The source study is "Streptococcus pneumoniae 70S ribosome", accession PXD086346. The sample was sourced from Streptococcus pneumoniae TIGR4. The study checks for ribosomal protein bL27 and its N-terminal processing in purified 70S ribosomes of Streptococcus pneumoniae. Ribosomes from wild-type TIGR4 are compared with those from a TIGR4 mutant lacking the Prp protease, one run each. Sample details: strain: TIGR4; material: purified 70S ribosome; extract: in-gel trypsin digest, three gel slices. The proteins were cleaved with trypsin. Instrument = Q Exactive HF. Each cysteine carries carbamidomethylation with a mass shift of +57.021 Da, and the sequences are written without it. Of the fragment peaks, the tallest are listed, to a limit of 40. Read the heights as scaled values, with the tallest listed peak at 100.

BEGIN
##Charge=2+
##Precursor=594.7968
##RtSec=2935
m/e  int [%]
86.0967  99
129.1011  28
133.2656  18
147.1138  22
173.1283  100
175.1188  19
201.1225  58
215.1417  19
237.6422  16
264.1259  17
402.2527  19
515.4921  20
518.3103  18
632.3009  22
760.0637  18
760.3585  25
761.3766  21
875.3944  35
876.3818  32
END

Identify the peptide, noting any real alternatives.
  SLIDQDDNLR [0.99]

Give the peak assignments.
[(175.1188, "y1"), (402.2527, "y3"), (632.3009, "y5"), (760.3585, "y6"), (875.3944, "y7"), (201.1225, "b2"), (173.1283, "a2"), (86.0967, "Imm-L/I")]

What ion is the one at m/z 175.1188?
The peak at m/z 175.1188 is the ion y1, which here means the last residue (R), charge 1+.